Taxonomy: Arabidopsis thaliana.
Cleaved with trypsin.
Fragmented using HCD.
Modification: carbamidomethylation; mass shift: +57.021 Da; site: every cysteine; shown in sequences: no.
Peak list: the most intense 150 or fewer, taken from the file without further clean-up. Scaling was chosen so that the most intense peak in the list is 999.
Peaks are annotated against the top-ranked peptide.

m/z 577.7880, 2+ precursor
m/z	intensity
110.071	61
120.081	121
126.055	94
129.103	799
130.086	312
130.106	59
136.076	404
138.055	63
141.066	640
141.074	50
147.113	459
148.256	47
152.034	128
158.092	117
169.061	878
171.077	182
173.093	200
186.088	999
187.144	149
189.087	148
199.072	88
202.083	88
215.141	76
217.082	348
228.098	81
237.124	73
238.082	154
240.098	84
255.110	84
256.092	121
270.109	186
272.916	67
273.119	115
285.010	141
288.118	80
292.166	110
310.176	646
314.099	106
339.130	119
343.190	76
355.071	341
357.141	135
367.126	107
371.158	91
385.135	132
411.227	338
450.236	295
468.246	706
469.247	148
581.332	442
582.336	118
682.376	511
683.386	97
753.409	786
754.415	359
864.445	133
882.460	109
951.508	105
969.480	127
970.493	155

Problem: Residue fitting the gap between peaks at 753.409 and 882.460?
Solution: The step is 129.051; glutamate (E) has residue mass 129.043 and matches it.

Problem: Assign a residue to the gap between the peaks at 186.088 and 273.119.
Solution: The spacing of 87.031 matches serine (S), whose residue mass is 87.032.

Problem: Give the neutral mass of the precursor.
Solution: The neutral mass is 1153.561 Da, from (m/z − 1.00728) × 2.

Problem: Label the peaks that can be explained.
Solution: 147.11 is y1 +K; 310.18 is y2 +Y; 411.23 is y3 +T; 468.25 is y4 +G; 581.33 is y5 +L; 682.38 is y6 +T; 753.41 is y7 +A; 882.46 is y8 +E; 969.48 is y9 +S; 186.09 is b2 +AN; 273.12 is b3 +S; 129.10 is y1-H2O; 130.09 is y1-NH3; 292.17 is y2-H2O; 450.24 is y4-H2O; 864.45 is y8-H2O; 169.06 is b2-NH3; 255.11 is b3-H2O; 256.09 is b3-NH3; 385.14 is b4-NH3; 158.09 is a2; 173.09 is int AT; 187.14 is int TL-CO; 189.09 is int SE-CO; 199.07 is int SE-H2O; 202.08 is int NS; 215.14 is int TL; 217.08 is int SE; 270.11 is int SEA-H2O; 288.12 is int SEA; 136.08 is imm. Y; 130.11 is y1-H2O isotope; 469.25 is y4 isotope; 582.34 is y5 isotope; 754.42 is y7 isotope

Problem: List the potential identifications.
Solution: ANSEATLGTYK, probability 99%

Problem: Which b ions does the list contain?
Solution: b2 and b3.

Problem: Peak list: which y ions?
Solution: y1, y2, y3, y4, y5, y6, y7, y8 and y9.